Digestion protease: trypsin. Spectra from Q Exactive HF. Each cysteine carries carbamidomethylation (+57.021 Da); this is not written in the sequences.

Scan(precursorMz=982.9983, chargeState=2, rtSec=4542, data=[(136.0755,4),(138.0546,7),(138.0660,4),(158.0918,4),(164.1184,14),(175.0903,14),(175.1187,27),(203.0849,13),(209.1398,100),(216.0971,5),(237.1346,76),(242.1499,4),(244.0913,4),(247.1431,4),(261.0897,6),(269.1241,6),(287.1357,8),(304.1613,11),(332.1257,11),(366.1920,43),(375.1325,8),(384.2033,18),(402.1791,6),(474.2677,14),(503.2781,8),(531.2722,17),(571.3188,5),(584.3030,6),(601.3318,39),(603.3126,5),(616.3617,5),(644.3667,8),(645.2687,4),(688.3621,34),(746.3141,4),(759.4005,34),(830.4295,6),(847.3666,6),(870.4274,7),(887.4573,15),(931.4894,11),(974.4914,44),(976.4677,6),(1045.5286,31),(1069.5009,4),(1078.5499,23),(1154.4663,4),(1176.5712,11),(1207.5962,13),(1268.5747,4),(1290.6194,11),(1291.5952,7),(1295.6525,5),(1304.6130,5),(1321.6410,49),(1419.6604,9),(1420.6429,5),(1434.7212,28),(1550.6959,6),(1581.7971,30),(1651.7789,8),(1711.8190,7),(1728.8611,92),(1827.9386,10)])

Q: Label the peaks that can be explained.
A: 175.1187 y1+, 304.1613 y2+, 474.2677 y4+, 603.3126 y5+, 830.4295 y7+, 931.4894 y8+, 1078.5499 y9+, 1207.5962 y10+, 1321.6410 y11+, 1434.7212 y12+, 1581.7971 y13+, 1728.8611 y14+, 1827.9386 y15+, 237.1346 b2+, 384.2033 b3+, 531.2722 b4+, 158.0918 y1-NH3+, 287.1357 y2-NH3+, 1304.6130 y11-NH3+, 1711.8190 y14-NH3+, 366.1920 b3-H2O+, 870.4274 b7-NH3+, 209.1398 a2+, 503.2781 a4+, 974.4914 p-NH3++, 216.0971 internal-TN, 244.0913 internal-NE, 247.1431 internal-VF

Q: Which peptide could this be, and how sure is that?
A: HVFFINEFTNIEAVER
Confidence: 0.99
Probable co-eluting peptide: AMEAGGQTTFCLQMENMASQASPSIER, charge 3, m/z 982.43; its peaks: 203.0849 b2+, 332.1257 b3+, 601.3318 y5+, 645.2687 b7+, 688.3621 y6+, 746.3141 b8+, 759.4005 y7+, 847.3666 b9+, 887.4573 y8+, 1045.5286 y10+, 1154.4663 b11+, 1176.5712 y11+, 1290.6194 y12+, 1419.6604 y13+, 1550.6959 y14+